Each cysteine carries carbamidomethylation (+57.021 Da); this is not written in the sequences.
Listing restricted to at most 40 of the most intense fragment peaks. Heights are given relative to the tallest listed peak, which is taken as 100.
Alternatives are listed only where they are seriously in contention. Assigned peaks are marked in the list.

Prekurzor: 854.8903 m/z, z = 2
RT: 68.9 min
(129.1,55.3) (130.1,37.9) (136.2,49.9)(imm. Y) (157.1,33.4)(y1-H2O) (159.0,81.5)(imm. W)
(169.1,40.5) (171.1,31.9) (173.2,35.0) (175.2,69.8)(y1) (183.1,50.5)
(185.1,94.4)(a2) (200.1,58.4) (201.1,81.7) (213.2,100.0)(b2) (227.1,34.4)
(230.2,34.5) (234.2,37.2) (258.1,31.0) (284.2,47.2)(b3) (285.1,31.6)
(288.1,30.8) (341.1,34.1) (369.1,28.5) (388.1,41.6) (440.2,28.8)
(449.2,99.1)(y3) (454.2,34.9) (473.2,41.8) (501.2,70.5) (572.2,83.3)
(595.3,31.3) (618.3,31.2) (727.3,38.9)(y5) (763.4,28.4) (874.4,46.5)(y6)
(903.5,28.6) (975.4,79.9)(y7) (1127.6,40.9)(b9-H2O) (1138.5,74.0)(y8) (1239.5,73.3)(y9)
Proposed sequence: VLAWTYTFYDNCR (confidence 0.99)
Modified residues: only the fixed ones
Chemical formula: C79H109N19O22S
Monoisotopic mass: 1707.7715 Da
Explained intensity: 46%
Taxon: Homo sapiens
Precursor neutral mass: 1707.766 Da

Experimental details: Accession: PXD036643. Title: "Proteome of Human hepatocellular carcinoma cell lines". This sample is of Homo sapiens origin. Experimental condition: run type: fraction series; strain: HCCLM3; material: cultured cells; health: hepatocellular carcinoma; medium: DMEM with 10% fetal bovine serum; extract: whole-cell lysate tryptic peptides, high-pH reversed-phase fractionated; fraction: 1. The sample was digested using trypsin. Data were collected with HCD fragmentation on Q Exactive HF. Low-resolution MS/MS; allow 0.5 m/z on fragment masses.